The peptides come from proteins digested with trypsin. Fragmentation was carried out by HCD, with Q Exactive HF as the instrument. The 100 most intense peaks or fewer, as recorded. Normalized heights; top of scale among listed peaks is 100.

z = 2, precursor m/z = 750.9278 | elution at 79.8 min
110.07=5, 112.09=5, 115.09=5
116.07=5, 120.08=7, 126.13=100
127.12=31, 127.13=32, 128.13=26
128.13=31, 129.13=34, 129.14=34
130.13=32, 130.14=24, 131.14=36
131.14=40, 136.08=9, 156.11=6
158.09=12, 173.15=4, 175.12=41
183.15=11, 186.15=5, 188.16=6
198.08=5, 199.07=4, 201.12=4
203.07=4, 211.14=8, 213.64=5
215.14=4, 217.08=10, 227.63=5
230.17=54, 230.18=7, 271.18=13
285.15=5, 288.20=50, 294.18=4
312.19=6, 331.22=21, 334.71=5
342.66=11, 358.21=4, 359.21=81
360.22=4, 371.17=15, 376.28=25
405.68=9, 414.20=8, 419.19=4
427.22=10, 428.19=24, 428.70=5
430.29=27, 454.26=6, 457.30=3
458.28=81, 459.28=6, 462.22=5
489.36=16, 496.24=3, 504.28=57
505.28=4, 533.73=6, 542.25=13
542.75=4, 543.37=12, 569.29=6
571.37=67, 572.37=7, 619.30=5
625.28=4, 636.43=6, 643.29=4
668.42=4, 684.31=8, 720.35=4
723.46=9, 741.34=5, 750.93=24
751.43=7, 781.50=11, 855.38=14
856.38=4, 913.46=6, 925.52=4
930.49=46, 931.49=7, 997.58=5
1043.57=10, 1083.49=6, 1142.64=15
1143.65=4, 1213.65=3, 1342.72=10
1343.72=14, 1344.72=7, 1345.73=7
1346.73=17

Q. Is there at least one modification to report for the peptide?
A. Yes, the peptide is modified: a TMT 6/10/11-plex tag on the N-terminus.

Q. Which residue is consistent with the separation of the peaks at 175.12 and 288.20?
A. Spacing 113.08 -> leucine or isoleucine (L/I), residue mass 113.08.

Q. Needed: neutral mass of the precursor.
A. Subtract 1.00728 from the m/z and multiply the result by 2: 1499.841 Da.

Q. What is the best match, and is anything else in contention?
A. [+229.1629]-EVIPITDSELR
Estimated probability: 99%

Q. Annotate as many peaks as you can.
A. [(112.09, "imm. R-NH3"), (126.13, "reporter ion"), (127.12, "reporter ion"), (127.13, "reporter ion"), (128.13, "reporter ion"), (128.13, "reporter ion"), (129.13, "reporter ion"), (129.14, "reporter ion"), (130.13, "reporter ion"), (130.14, "reporter ion"), (131.14, "reporter ion"), (131.14, "reporter ion"), (158.09, "y1-NH3"), (175.12, "y1"), (183.15, "int IP-CO"), (199.07, "int TD-H2O"), (203.07, "int DS"), (211.14, "int IP"), (215.14, "int IT"), (217.08, "int TD"), (230.17, "whole tag"), (271.18, "y2-NH3"), (288.20, "y2"), (294.18, "int PIT-H2O"), (312.19, "int PIT"), (331.22, "a1"), (359.21, "b1"), (360.22, "b1 M+1"), (427.22, "int PITD"), (430.29, "a2"), (458.28, "b2"), (459.28, "b2 M+1"), (504.28, "y4"), (505.28, "y4 M+1"), (543.37, "a3"), (571.37, "b3"), (572.37, "b3 M+1"), (619.30, "y5"), (643.29, "int PITDSE"), (668.42, "b4"), (720.35, "y6"), (750.93, "precursor(2+)"), (751.43, "precursor(2+) M+1"), (781.50, "b5"), (913.46, "y8-NH3"), (930.49, "y8"), (931.49, "y8 M+1"), (997.58, "b7"), (1043.57, "y9"), (1142.64, "y10"), (1143.65, "y10 M+1"), (1213.65, "b9")]
Likely interfering peptide: [+229.1629]-SHDDGNIDLESDSFLK[+229.1629] (3+, m/z 750.72): y1 376.28, b2 454.26, y2 489.36, b3 569.29, y3 636.43, b4 684.31, y4 723.46, b5 741.34, b6 855.38, y6 925.52, b8 1083.49